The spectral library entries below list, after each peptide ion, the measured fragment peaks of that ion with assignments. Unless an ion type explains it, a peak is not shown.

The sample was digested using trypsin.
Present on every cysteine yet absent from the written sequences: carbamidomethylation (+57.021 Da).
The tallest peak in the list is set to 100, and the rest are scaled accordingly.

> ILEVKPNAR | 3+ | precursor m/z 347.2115
84.082 8 imm K-NH3
86.099 55 imm L/I
175.115 11 y1
199.181 38 a2
227.174 18 b2
246.156 16 y2
398.230 21 y7-H2O(2+)
407.233 9 y7(2+)
433.258 52 b8(2+)
457.249 100 y4
463.780 8 y8(2+)
585.350 13 y5
684.407 18 y6
685.401 10 y6+i
796.448 65 y7-NH3
909.514 8 y8-NH3
Chance of being right: 99%

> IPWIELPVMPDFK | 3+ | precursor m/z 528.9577
147.118 24 y1
183.152 16 a2
211.147 29 b2
294.187 100 y2
344.131 13 internal-MPD
360.155 20 internal-PDF
369.235 13 a3
391.209 13 y3-H2O
397.226 57 b3
409.204 16 y3
429.217 13 internal-WIE
482.308 10 a4
488.253 14 y4-H2O
506.261 48 y4
510.305 18 b4
526.266 54 internal-PWIE
540.253 12 internal-PVMPD
611.351 17 a5
621.334 13 b5-H2O
637.300 25 y5
639.356 44 b5
736.360 16 y6
752.421 25 b6
833.431 12 y7
Chance of being right: 99%